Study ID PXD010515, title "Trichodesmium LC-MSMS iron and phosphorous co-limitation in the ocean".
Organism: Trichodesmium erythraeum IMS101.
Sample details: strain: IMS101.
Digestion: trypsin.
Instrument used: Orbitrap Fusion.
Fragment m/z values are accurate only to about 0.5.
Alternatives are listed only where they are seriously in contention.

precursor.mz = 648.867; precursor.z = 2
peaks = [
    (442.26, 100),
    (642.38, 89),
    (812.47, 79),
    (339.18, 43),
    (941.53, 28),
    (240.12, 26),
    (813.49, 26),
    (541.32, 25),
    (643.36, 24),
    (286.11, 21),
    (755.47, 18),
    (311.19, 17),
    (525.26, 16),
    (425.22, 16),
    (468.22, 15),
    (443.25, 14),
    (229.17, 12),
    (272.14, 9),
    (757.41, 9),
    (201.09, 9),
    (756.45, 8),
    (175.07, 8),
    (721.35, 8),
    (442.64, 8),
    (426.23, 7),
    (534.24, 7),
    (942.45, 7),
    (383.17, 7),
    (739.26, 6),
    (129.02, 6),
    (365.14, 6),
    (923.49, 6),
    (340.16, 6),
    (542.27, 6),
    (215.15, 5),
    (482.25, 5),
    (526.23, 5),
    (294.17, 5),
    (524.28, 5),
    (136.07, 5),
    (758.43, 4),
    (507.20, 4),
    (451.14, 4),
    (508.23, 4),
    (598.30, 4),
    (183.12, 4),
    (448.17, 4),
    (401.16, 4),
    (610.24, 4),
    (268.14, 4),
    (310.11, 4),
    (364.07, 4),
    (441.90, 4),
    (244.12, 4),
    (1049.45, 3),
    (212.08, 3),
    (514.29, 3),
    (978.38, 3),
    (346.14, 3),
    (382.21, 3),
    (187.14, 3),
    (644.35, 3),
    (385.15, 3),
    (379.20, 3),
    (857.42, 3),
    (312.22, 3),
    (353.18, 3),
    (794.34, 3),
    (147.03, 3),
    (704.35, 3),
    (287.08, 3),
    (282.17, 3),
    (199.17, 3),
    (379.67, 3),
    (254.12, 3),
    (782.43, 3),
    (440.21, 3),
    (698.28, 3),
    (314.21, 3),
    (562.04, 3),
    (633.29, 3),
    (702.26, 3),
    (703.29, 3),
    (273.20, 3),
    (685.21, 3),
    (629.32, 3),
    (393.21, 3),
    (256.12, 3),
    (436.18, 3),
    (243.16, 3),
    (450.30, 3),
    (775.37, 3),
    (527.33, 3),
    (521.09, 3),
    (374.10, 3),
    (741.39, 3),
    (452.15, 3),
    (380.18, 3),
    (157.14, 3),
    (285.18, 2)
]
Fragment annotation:
| m/z | ion |
|---|---|
| 157.14 | y1-H2O |
| 175.07 | y1 |
| 229.17 | a2 |
| 240.12 | b2-NH3 |
| 339.18 | b3-NH3 |
| 425.22 | y4-NH3 |
| 442.26 | y4 |
| 468.22 | b4-NH3 |
| 514.29 | a5 |
| 525.26 | b5-NH3 |
| 526.23 | b5-NH3 isotope |
| 541.32 | y5 |
| 542.27 | b5 |
| 642.38 | y6 |
| 643.36 | y6 isotope |
| 755.47 | y7 |
| 812.47 | y8 |
| 813.49 | y8 isotope |
| 923.49 | y9-H2O |
| 941.53 | y9 |
| 942.45 | y9 isotope |
Peptide call: QQVEGITVPGLR (99%)
Theoretical neutral mass: 1295.7197 Da; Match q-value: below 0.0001; Taxon: Trichodesmium erythraeum; Neutral mass: 1295.719 Da